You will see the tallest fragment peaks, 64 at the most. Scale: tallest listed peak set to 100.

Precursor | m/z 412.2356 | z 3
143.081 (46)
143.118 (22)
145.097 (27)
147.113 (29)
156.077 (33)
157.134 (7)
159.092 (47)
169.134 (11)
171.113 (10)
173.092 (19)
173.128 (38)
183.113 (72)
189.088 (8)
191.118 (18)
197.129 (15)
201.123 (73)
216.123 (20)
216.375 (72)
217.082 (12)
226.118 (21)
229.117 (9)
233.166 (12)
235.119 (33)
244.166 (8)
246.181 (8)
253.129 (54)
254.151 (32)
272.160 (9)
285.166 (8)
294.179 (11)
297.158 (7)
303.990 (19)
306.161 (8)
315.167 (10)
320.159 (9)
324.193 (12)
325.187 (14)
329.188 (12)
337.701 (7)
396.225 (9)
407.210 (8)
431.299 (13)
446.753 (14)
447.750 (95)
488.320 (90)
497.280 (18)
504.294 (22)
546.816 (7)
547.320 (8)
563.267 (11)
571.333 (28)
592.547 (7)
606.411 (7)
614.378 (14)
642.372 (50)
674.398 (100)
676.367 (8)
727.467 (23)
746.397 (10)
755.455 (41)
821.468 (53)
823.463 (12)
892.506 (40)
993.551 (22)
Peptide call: AAVTAFWGK[Carbamidomethyl]VK (90%)
PTMs: carbamidomethylation on K9
Molecular formula: C59H91N15O14
Mass error: -1.6 ppm
Explained intensity: 37%
Cleavages seen: 9 of 10
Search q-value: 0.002
Residues the ladder does not order: none
Assignments: 674.398 [y(5)], 488.320 [y(4)], 821.468 [y(6)], 159.092 [imm. W], 143.081 [b(2)], 892.506 [y(7)], 254.151 [int. AVT-H2O], 147.113 [y(1)], 993.551 [y(8)], 497.280 [y(8)^2], 325.187 [b(4)-H2O], 446.753 [y(7)^2], 431.299 [y(3)], 329.188 [y(5)-NH3^2], 396.225 [b(5)-H2O], 272.160 [int. AVT], 320.159 [int. TAF], 246.181 [y(2)], 547.320 [y(9)^2+i], 337.701 [y(5)^2], 546.816 [y(9)^2]

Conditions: The sample was obtained from Bos taurus. Recorded for this sample: material: testes parenchyma. Proteolysis was carried out with trypsin. The instrument in this experiment was Q Exactive; ions were fragmented by HCD.